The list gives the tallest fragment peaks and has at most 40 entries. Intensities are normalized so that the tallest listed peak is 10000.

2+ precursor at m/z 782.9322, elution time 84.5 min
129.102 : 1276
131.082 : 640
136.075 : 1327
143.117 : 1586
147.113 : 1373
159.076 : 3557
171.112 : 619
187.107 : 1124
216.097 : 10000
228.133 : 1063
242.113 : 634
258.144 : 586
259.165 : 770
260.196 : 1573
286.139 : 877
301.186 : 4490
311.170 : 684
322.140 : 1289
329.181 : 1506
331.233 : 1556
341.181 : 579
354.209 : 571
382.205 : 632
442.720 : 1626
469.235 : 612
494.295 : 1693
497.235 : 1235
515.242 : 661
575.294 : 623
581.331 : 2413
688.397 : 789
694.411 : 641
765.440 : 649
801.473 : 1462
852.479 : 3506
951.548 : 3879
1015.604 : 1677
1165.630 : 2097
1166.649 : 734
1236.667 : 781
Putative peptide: TGGLADVVSALSYALK
P(correct): 0.99
Runners-up: n/a
Monoisotopic mass: 1563.8508 Da; Precursor mass error: -0.6 ppm; Cleavages seen: 13 of 15; From protein: Glycogen synthase (glgA, A0AA87TE03); Residues: 16-31; Observed mass: 1563.850 Da
Fragment annotation:
129.102	y1-H2O
131.082	a2
136.075	Y immonium
143.117	GL-CO internal
147.113	y1
159.076	b2
171.112	GL internal
187.107	VS internal
216.097	b3
228.133	GGL internal
258.144	VSA internal
260.196	y2
286.139	ADV internal
301.186	a4
311.170	b4-H2O
322.140	SYA internal
329.181	b4
331.233	y3
382.205	b5-H2O
494.295	y4
497.235	b6-H2O
515.242	b6
581.331	y5
694.411	y6
765.440	y7
852.479	y8
951.548	y9

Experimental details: Sample details: material: cell pellet. Protease: trypsin. Instrument = Q Exactive.